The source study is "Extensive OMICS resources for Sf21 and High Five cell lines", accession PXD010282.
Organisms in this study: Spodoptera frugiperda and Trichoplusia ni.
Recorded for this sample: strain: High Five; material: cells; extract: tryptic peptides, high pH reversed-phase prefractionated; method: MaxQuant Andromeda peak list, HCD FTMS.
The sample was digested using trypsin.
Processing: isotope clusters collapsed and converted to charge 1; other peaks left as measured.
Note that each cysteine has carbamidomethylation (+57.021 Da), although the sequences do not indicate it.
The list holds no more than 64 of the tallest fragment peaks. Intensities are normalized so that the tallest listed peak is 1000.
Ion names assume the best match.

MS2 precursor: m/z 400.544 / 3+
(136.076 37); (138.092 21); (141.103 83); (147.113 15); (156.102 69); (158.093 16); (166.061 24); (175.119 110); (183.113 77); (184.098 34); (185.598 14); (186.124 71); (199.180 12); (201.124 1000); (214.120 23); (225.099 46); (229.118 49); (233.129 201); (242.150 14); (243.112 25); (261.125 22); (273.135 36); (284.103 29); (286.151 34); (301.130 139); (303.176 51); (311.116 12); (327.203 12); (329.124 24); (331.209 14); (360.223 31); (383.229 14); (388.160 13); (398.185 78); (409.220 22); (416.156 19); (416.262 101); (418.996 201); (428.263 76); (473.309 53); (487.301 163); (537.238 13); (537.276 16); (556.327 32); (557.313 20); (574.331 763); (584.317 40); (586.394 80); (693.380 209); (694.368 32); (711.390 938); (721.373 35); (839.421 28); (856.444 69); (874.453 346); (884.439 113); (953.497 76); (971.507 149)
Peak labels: a2 (201.12) | y6 (711.39) | y5 (574.33) | y7 (874.45) | y6-18 (693.38) | int. PY-28 (233.13) | y4 (487.30) | y8 (971.51) | int. YH (301.13) | y1 (175.12) | y3 (416.26) | int. PYH (398.19) | y8-18 (953.50) | y7-18 (856.44) | y2 (303.18) | b2 (229.12) | int. HS (225.10) | immonium Y (136.08) | int. YH-28 (273.14) | y2-17 (286.15) | y6-17 (694.37) | int. PY (261.13) | int. HSAL (409.22) | y1-17 (158.09) | int. LQ (242.15) | int. YHS (388.16)
Best candidate: DLPYHSALQR
Probability correct: 0.99
Other contenders: none found
Modifications: none | Share of listed intensity explained: 78% | Organism: Trichoplusia ni